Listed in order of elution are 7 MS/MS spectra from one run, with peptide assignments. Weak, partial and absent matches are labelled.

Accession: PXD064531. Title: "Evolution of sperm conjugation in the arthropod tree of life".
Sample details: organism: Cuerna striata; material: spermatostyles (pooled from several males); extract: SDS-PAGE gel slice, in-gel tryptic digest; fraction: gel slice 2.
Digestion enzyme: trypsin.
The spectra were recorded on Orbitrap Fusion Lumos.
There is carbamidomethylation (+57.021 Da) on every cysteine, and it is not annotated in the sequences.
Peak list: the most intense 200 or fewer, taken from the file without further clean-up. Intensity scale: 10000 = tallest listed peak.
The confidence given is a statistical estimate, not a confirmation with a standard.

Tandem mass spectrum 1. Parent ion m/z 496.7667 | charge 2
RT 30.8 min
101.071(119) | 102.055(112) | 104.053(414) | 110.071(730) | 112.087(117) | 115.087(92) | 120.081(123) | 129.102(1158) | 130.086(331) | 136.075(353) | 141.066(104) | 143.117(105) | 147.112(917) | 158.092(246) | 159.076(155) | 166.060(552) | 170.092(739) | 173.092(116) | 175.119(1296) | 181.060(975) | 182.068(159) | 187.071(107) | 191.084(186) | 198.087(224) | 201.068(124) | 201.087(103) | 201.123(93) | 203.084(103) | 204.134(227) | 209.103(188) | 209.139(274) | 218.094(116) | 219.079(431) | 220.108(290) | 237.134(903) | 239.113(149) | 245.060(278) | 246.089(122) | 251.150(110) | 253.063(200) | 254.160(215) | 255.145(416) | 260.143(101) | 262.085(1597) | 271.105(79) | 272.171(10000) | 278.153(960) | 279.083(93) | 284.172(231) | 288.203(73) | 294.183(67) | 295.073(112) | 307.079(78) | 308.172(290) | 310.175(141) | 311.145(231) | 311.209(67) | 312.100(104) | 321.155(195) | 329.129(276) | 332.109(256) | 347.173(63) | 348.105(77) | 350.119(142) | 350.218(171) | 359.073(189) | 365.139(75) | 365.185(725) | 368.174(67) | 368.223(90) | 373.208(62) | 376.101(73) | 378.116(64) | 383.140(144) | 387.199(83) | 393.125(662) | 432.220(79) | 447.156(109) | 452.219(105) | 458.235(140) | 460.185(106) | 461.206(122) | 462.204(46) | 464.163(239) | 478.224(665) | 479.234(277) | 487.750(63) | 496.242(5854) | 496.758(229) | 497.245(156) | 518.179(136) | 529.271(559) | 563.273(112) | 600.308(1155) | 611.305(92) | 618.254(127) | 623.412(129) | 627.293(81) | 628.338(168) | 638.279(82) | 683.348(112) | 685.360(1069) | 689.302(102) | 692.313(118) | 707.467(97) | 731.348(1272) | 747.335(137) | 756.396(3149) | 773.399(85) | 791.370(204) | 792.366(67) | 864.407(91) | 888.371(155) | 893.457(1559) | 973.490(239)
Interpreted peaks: 102.055 imm. E, 110.071 imm. H, 112.087 imm. R-NH3, 158.092 y1-NH3, 175.119 y1, 209.139 a2, 237.134 b2, 308.172 b3, 628.338 y6, 685.360 y7, 756.396 y8, 893.457 y9
Best candidate: VHAGGPGLER
Certainty: fair
Alternative assignments: nothing close

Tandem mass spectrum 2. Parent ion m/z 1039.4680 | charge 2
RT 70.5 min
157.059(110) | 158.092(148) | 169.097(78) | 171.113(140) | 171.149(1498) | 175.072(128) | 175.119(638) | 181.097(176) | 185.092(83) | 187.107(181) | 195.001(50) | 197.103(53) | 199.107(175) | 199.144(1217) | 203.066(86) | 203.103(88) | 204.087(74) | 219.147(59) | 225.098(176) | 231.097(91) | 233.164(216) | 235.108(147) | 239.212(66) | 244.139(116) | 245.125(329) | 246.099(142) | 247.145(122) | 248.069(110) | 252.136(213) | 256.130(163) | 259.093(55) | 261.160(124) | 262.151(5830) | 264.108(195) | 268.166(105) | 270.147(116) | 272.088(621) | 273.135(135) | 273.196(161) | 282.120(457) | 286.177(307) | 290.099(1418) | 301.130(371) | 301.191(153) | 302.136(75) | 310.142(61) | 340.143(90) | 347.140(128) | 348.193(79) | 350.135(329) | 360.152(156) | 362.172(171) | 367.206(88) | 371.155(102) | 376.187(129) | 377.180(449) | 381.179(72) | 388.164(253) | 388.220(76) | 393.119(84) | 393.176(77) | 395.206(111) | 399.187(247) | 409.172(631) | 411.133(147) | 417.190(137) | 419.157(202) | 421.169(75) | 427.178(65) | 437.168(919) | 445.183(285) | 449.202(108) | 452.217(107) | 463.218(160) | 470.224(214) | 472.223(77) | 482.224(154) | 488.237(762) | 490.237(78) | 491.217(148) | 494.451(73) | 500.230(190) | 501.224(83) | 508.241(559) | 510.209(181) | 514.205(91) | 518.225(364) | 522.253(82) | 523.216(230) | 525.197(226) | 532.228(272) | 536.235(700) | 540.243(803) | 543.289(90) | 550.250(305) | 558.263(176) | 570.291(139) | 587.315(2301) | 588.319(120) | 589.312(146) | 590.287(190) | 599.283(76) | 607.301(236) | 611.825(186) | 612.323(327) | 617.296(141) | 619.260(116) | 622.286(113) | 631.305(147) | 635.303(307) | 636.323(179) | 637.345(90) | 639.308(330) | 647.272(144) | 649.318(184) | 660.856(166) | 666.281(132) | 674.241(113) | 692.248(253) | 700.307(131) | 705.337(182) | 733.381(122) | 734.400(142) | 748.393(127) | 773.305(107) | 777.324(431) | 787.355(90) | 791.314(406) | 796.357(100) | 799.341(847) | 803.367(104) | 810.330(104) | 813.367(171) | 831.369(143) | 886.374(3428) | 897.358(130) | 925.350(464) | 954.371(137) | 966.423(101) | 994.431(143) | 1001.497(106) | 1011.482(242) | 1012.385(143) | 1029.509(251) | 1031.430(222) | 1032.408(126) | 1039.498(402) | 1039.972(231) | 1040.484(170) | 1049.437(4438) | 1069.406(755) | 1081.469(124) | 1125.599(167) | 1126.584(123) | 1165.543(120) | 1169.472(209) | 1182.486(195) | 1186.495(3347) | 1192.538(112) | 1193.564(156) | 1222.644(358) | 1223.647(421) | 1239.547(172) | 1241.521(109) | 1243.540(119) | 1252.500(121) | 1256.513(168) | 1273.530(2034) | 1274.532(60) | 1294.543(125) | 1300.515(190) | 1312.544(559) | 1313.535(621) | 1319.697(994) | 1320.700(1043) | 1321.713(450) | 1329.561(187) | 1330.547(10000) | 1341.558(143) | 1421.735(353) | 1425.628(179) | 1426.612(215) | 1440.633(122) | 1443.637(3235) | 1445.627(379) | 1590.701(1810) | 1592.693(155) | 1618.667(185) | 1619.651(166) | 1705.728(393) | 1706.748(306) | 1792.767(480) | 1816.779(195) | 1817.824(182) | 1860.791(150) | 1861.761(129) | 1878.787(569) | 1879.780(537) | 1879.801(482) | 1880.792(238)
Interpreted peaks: 158.092 y1-NH3, 169.097 internal VS-H2O, 171.113 internal IG, 171.149 a2, 175.072 internal SS, 175.119 y1, 187.107 internal VS, 197.103 internal SH-CO, 199.144 b2, 203.066 internal SD, 225.098 internal SH, 233.164 internal FI-CO, 244.139 y2-H2O, 245.125 y2-NH3, 248.069 internal SC, 261.160 internal FI, 262.151 y2, 264.108 internal GSH-H2O, 268.166 b3-H2O, 272.088 internal SSD-H2O, 273.135 internal HY-CO, 282.120 internal GSH, 286.177 b3, 290.099 internal SSD, 301.130 internal HY, 302.136 internal HY 13C, 347.140 internal SCV, 350.135 internal SDF, 360.152 y3-NH3, 376.187 internal DFI, 377.180 y3, 388.164 internal SHY, 395.206 internal IGSH, 411.133 internal YSC, 437.168 internal SSDF, 445.183 internal GSHY, 463.218 internal SDFI, 470.224 b5-H2O, 488.237 b5, 523.216 y4-NH3, 540.243 y4, 617.296 b6-H2O, 622.286 y5-NH3, 635.303 b6, 639.308 y5, 748.393 b7, 799.341 y6, 886.374 y7, 1011.482 b10-H2O, 1029.509 b10, 1031.430 y8-H2O, 1032.408 y8-NH3, 1049.437 y8, 1169.472 y9-NH3, 1186.495 y9, 1256.513 y10-NH3, 1273.530 y10, 1274.532 y10 13C, 1312.544 y11-H2O, 1313.535 y11-NH3, 1330.547 y11, 1425.628 y12-H2O, 1426.612 y12-NH3, 1443.637 y12, 1590.701 y13, 1705.728 y14, 1792.767 y15, 1816.779 b16
Best candidate: VVSSDFIGSHYSCVYDSR
Certainty: firm
Alternative assignments: nothing close
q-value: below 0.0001

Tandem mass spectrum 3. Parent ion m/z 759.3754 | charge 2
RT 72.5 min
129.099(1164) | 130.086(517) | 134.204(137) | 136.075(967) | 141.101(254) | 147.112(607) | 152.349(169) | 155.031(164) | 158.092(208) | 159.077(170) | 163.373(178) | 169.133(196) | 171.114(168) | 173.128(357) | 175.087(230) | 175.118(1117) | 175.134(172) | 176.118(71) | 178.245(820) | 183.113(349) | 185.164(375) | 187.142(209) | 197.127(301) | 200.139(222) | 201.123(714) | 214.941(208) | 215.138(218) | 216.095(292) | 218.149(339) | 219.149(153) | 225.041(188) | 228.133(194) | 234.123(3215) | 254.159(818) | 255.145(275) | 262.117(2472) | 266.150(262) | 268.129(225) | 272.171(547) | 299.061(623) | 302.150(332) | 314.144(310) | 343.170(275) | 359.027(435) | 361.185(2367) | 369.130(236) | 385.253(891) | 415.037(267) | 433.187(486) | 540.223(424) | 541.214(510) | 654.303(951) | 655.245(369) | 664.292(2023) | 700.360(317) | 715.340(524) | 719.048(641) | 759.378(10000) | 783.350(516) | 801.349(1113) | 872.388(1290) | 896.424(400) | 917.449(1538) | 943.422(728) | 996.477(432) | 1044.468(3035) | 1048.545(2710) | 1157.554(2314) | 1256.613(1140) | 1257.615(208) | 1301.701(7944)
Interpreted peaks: 130.086 y1-NH3, 147.112 y1, 187.142 internal LT-CO, 197.127 internal LT-H2O, 215.138 internal LT, 234.123 a2, 262.117 b2, 343.170 b3-H2O, 361.185 b3, 369.130 internal AHC, 540.223 internal HCIE, 664.292 y5, 700.360 b7-NH3, 783.350 y6-H2O, 801.349 y6, 872.388 y7, 943.422 y8, 996.477 b9-H2O, 1044.468 y9, 1157.554 y10, 1256.613 b11, 1257.615 b11 13C
Best candidate: NFVLTAAHCIEDK
Certainty: firm
Alternative assignments: nothing close
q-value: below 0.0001

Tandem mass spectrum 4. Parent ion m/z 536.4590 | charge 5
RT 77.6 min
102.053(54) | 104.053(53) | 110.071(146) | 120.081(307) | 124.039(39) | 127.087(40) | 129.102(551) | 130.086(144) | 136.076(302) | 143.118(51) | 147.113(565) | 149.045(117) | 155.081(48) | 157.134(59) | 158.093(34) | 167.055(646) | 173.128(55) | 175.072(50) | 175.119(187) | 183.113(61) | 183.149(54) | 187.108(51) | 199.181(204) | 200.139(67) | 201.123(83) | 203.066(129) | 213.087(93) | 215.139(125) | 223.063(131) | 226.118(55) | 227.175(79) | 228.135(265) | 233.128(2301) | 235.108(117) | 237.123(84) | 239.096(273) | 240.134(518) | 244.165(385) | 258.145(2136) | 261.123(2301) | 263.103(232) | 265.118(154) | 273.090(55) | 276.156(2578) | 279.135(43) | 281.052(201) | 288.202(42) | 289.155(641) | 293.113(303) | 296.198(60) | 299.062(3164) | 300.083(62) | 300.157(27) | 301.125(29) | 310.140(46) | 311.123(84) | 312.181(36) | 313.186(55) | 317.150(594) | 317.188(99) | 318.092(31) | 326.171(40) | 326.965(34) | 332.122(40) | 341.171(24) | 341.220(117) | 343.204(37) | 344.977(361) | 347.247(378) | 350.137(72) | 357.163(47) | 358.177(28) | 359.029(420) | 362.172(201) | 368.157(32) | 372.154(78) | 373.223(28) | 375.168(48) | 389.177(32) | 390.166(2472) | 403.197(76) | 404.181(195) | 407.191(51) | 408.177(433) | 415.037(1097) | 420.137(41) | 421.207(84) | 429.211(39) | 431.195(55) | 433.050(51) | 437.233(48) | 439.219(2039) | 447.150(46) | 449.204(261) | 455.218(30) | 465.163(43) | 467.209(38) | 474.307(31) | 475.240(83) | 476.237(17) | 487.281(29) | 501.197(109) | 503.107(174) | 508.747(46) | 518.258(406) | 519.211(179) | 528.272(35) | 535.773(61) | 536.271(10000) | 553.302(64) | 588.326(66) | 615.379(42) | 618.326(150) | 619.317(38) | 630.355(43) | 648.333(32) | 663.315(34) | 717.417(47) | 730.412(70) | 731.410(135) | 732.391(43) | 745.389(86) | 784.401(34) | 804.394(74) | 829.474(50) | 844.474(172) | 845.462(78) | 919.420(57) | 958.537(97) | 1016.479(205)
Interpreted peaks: 110.071 imm. H, 127.087 a2, 136.076 imm. Y, 155.081 b2, 158.093 y1-NH3, 175.119 y1, 312.181 y2, 475.240 y3, 508.747 y8 2+, 588.326 y4, 804.394 y6, 919.420 y7, 1016.479 y8
Best candidate: GPWIHPEIDNPDYKPDSELYHR
Certainty: good
Alternative assignments: nothing close
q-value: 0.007
Probably mixed in: INLLMGSVPK (2+, m/z 536.32): 147.113 y1, 228.135 b2, 244.165 y2, 341.220 b3, 618.326 y6, 731.410 y7, 958.537 y9

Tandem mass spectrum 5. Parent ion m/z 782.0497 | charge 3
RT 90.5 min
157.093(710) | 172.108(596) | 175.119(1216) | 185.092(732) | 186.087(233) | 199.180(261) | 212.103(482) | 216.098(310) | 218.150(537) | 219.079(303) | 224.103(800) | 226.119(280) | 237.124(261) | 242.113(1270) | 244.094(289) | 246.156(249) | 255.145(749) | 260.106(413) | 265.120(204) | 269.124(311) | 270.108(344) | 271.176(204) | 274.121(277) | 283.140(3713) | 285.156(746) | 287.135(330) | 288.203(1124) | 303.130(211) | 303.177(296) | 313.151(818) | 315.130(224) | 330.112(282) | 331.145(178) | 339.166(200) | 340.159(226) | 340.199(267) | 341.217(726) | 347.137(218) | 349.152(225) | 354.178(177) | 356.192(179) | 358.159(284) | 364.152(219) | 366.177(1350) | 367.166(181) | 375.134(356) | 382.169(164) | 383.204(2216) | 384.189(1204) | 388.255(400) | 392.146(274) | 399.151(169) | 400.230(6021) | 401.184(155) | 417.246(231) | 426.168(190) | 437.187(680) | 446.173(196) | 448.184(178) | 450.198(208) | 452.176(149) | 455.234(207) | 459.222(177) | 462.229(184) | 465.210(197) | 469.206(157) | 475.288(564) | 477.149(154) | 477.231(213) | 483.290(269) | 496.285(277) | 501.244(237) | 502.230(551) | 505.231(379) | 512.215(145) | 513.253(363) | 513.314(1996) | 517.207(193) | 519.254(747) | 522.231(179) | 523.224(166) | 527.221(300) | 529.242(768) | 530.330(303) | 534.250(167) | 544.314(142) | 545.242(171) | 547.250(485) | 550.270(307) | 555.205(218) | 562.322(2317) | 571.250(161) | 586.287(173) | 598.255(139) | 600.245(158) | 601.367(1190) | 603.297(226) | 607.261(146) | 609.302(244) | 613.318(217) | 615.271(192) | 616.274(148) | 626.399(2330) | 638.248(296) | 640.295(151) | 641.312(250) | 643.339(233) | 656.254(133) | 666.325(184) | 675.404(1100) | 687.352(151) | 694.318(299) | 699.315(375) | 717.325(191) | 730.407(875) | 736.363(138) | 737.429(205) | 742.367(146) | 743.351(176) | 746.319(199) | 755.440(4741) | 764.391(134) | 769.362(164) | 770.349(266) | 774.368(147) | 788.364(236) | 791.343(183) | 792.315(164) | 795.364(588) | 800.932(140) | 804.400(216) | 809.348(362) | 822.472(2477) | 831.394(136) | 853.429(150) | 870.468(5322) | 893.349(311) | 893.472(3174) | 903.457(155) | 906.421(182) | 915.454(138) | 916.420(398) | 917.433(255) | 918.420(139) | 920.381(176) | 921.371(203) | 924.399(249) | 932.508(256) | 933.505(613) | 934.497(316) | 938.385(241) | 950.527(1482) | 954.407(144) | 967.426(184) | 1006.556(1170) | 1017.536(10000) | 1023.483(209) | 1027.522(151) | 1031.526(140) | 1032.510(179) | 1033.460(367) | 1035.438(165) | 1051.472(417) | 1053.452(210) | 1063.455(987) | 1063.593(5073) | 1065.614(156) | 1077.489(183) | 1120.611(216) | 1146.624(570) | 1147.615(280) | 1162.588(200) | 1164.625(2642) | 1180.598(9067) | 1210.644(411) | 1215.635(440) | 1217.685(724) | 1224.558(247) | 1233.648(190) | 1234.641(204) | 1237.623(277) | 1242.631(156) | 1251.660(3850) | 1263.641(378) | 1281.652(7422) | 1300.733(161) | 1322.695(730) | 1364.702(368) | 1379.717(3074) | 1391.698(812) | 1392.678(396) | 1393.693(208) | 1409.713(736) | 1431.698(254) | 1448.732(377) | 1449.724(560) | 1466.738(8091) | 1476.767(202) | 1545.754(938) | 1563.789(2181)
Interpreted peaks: 218.150 y2, 388.255 y4, 475.288 y5, 544.314 y6-H2O, 545.242 b5, 562.322 y6, 675.404 y7, 699.315 b7-H2O, 717.325 b7, 770.349 b8-H2O, 788.364 b8, 822.472 y8, 916.420 b9, 933.505 y9-NH3, 950.527 y9, 1063.455 b10, 1210.644 y11, 1217.685 y12-CH4SO
Best candidate: VAMQDATAQM[+15.9949]AM[+15.9949]LQFISSGLAK
Certainty: good
Alternative assignments: nothing close
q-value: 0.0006
Probably mixed in: AFVHWYVGEGM[+15.9949]EEGEFSEAR (3+, m/z 782.68): 175.119 y1, 246.156 y2, 462.229 y4, 609.302 y5, 795.364 y7, 903.457 b7, 1053.452 y9

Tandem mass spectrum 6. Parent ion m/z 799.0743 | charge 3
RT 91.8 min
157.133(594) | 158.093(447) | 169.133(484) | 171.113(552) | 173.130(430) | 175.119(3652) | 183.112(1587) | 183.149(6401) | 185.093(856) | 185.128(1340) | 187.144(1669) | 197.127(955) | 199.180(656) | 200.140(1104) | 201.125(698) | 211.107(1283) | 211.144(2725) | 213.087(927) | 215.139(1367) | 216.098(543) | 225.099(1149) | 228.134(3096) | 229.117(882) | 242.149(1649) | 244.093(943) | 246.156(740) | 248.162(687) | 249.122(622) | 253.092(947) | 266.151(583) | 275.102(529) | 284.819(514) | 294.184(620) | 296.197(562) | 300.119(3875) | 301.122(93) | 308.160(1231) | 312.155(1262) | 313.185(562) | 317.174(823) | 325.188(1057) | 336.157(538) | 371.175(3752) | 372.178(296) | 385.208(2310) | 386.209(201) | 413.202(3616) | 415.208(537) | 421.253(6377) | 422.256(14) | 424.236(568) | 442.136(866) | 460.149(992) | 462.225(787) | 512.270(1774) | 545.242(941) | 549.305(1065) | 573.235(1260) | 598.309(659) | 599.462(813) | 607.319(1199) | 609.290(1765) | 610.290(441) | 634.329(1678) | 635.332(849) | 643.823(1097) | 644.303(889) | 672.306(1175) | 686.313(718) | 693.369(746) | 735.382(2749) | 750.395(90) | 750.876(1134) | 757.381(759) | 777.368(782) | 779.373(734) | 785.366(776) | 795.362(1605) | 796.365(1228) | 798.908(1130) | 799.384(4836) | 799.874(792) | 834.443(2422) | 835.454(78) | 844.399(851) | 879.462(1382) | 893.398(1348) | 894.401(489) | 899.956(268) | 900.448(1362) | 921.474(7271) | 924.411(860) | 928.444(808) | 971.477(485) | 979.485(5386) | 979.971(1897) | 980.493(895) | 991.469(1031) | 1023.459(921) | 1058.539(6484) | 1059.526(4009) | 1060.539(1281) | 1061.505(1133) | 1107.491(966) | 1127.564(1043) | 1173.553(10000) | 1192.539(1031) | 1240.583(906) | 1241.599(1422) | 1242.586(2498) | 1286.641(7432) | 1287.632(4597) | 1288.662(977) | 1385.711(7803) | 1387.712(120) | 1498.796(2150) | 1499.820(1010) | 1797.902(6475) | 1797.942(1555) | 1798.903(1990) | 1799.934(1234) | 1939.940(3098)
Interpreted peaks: 158.093 y1-NH3, 175.119 y1, 183.149 internal PI-CO, 185.093 internal PS, 200.140 a2, 201.125 internal DL-CO, 211.107 b2-NH3, 211.144 internal PI, 225.099 internal HS, 228.134 b2, 229.117 internal DL, 253.092 internal DH, 300.119 internal PSD, 301.122 internal PSD 13C, 308.160 b3-NH3, 325.188 b3, 371.175 internal PIC, 372.178 internal PIC 13C, 413.202 internal PSDL, 421.253 y3, 422.256 y3 13C, 460.149 internal CPSD, 512.270 internal PSDLV, 598.309 b5, 607.319 y5, 643.823 y11 2+, 693.369 y12 2+, 735.382 y6, 834.443 y7, 835.454 y7 13C, 921.474 y8, 979.485 y17 2+, 1058.539 y9, 1061.505 b19 2+, 1173.553 y10, 1286.641 y11, 1385.711 y12, 1498.796 y13, 1797.902 y16, 1798.903 y16 13C, 1939.940 y17-H2O
Best candidate: INPICPSDLVIDHSVQADFVR
Certainty: firm
Alternative assignments: nothing close
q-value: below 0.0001

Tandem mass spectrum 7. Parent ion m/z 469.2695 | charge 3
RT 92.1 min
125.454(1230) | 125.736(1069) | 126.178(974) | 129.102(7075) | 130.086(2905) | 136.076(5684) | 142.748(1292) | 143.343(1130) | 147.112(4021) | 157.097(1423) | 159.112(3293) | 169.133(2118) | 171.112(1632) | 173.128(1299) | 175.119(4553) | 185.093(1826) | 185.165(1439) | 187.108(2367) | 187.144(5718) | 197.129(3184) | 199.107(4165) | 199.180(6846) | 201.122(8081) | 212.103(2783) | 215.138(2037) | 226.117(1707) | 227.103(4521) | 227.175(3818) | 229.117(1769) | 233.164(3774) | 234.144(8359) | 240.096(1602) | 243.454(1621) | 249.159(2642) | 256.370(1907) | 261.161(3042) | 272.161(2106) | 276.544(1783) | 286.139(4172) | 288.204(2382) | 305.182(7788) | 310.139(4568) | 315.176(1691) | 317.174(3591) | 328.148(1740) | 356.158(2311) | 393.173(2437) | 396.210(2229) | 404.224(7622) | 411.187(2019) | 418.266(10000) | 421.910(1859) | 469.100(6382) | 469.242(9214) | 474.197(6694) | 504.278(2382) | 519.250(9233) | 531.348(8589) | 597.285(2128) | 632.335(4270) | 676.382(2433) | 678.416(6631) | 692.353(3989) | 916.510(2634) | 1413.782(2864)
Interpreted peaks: 129.102 y1-H2O, 130.086 y1-NH3, 147.112 y1, 159.112 a2, 187.108 b2, 201.122 y4-NH3 2+, 234.144 y2, 272.161 internal IAS, 305.182 y3, 310.139 internal PET-H2O, 328.148 internal PET, 418.266 y4, 531.348 y5, 597.285 b6-H2O, 678.416 y6
Best candidate: VSPETTLFIIASK
Certainty: firm
Alternative assignments: nothing close
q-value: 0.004